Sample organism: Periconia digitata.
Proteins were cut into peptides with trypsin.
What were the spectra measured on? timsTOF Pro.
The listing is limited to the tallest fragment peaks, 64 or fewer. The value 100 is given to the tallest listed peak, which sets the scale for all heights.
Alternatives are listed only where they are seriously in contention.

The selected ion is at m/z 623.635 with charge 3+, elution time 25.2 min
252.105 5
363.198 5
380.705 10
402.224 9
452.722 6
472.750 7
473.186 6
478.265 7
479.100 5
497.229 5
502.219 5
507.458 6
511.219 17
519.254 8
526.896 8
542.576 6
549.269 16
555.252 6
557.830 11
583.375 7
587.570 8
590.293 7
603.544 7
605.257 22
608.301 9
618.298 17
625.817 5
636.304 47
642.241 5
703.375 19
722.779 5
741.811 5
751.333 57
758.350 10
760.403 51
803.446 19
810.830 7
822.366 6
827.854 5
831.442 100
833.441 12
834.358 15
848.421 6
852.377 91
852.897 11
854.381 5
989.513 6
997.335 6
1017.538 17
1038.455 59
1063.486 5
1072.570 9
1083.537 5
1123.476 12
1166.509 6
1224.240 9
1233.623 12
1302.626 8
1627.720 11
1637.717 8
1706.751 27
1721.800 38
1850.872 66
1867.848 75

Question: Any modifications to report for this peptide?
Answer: No, there is none to report.

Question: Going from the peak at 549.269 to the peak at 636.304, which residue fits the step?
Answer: Gap: 87.035 | Match: serine (S) | Residue mass: 87.032

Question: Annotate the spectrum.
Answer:
y3 363.198
y4 549.269
y5 636.304
y6 751.333
y7 852.377
y8 1038.455
y9²⁺ 555.252
y10 1166.509
b5 478.265
b7 703.375
b8 760.403
b8²⁺ 380.705
b9 831.442
b10 1017.538
y5-H2O 618.298
y7-H2O 834.358
y8-NH3²⁺ 511.219
b12-H2O²⁺ 608.301
b13-H2O 1302.626
a9 803.446
int(HGG) 252.105

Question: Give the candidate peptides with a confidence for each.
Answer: LIHGGPQGAWTDSWSTR
ID confidence: confident

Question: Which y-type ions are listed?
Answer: y3, y4, y5, y6, y7, y8, y9 and y10.